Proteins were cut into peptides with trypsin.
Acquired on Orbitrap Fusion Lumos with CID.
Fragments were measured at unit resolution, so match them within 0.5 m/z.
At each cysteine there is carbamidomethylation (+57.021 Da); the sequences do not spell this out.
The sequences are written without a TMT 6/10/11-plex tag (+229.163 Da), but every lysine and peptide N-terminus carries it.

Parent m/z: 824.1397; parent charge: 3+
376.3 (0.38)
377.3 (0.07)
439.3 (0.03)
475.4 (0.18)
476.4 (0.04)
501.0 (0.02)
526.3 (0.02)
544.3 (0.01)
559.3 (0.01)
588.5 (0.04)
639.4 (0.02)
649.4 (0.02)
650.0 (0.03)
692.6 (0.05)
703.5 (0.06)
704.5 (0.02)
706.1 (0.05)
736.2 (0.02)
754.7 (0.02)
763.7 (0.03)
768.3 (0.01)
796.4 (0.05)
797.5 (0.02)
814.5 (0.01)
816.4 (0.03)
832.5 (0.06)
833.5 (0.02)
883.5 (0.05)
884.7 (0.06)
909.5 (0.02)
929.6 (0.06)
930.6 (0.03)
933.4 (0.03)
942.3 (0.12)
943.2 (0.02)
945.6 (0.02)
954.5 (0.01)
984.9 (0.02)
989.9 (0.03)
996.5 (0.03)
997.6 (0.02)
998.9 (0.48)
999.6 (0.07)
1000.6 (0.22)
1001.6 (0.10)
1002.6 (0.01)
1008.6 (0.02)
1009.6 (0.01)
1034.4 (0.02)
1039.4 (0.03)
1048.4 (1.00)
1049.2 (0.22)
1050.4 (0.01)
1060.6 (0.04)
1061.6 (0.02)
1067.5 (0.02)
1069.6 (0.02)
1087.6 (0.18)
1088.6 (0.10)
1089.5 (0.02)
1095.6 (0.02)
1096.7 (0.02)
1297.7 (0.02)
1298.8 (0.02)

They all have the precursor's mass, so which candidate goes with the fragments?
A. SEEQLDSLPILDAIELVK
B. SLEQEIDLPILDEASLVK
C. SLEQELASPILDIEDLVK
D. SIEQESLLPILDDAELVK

Candidate C.

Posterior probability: 99%
Peak labels: y1 376.3; y2 475.4; y3 588.5; y4 703.5; y5 832.5; y7 1060.6; y10(2+) 692.6; b5 816.4; b6 929.6; b7 1000.6; b8 1087.6; b10 1297.7; b10(2+) 649.4; b11(2+) 706.1; b14(2+) 884.7; b15(2+) 942.3; b16(2+) 998.9; b17(2+) 1048.4; y1 M+1 377.3; y2 M+1 476.4; y4 M+1 704.5; y5 M+1 833.5; b6 M+1 930.6; b7 M+1 1001.6; y7 M+1 1061.6; b8 M+1 1088.6; b10 M+1 1298.8